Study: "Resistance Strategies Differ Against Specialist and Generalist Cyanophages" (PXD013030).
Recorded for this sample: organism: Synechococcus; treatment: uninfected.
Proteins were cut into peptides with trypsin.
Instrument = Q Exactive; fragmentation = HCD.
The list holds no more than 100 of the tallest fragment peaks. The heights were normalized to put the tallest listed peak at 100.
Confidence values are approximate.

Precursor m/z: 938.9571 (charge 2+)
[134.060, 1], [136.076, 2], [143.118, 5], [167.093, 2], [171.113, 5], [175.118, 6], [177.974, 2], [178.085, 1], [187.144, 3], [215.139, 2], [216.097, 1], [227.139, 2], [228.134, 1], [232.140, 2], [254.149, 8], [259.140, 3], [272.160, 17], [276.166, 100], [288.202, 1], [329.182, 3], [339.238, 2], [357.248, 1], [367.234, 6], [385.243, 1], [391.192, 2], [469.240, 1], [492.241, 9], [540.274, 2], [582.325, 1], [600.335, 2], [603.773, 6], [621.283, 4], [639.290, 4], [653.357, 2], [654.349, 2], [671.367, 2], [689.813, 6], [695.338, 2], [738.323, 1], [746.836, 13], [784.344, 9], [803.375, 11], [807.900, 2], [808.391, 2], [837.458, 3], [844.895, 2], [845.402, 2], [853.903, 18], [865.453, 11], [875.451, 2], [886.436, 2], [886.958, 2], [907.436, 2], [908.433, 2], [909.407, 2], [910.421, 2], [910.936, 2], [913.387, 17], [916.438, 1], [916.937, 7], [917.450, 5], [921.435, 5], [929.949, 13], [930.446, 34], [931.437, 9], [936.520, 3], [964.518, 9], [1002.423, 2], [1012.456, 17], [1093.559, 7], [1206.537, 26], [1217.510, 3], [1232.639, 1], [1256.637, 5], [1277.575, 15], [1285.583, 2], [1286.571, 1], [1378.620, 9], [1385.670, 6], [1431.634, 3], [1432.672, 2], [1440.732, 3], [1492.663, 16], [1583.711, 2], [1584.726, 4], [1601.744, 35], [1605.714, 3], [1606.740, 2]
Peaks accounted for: Y immonium (136.076), a2 (143.118), b2 (171.113), y1 (175.118), internal IT-CO (187.144), internal IT (215.139), internal NT (216.097), internal IN (228.134), b3-H2O (254.149), y2-NH3 (259.140), b3 (272.160), y2 (276.166), internal TIN (329.182), a4 (357.248), b4-H2O (367.234), b4 (385.243), y3 (391.192), y4 (492.241), b6-H2O (582.325), b6 (600.335), y9++ (603.773), y5 (621.283), y10++ (639.290), b7-H2O (653.357), b7-NH3 (654.349), b7 (671.367), y11++ (689.813), y12-NH3++ (738.323), y12++ (746.836), y6 (784.344), y13++ (803.375), a8 (837.458), y14-H2O++ (844.895), y14-H2O++ 13C (845.402), y14++ (853.903), b8 (865.453), y7 (913.387), precursor-H2O++ (929.949), precursor-NH3++ (930.446), a9 (936.520), b9 (964.518), y8 (1012.456), b10 (1093.559), y9 (1206.537), y10 (1277.575), y11 (1378.620), b12 (1385.670), y12 (1492.663), b14-NH3 (1584.726), b14 (1601.744)
Assignment: GITINTAH[Carbamidomethyl]VEYETDTR (confidence 90%)
Elemental formula: C79H125N23O30 | Mass error: +1.8 ppm | Explained intensity: 84% | Backbone bonds with an ion: 14 of 15 | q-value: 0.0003 | Precursor neutral mass: 1875.900 Da